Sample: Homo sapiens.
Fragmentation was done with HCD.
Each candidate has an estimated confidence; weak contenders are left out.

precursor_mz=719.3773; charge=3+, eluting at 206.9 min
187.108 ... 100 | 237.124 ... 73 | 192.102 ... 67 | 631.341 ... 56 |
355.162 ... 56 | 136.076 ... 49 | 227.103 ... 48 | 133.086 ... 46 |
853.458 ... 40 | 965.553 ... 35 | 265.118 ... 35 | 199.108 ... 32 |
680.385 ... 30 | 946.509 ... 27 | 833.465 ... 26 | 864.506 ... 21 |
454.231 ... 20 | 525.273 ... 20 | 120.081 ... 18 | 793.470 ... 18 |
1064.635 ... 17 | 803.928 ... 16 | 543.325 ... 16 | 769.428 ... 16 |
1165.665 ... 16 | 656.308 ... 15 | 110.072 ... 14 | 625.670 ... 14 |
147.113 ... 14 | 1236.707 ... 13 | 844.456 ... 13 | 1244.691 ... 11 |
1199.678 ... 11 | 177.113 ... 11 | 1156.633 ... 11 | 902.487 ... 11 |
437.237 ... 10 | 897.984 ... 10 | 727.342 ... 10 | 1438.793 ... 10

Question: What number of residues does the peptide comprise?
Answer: Length: 20 residues.

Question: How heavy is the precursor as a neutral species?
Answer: M = (m/z − 1.00728) × 3 = 2155.110 Da.

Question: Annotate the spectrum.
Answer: 187.11 [y2]; 543.33 [y5]; 680.39 [y6]; 793.47 [y7]; 864.51 [y8]; 965.55 [y9]; 1064.64 [y10]; 1165.67 [y11]; 1236.71 [y12]; 1438.79 [y14]; 769.43 [y15++]; 833.47 [y16++]; 897.98 [y17++]; 946.51 [y18++]; 631.34 [y18+++]; 265.12 [b2]; 237.12 [a2]; 199.11 [internal-TP]; 227.10 [internal-PE]; 355.16 [internal-PEQ]; 454.23 [internal-PEQV]; 656.31 [internal-PEQVAM]; 110.07 [H immonium]; 136.08 [Y immonium]

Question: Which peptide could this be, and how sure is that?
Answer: YTPEQVAMATVTALHRTVPA
ID confidence: confident, 99%
Lower-ranked matches: none close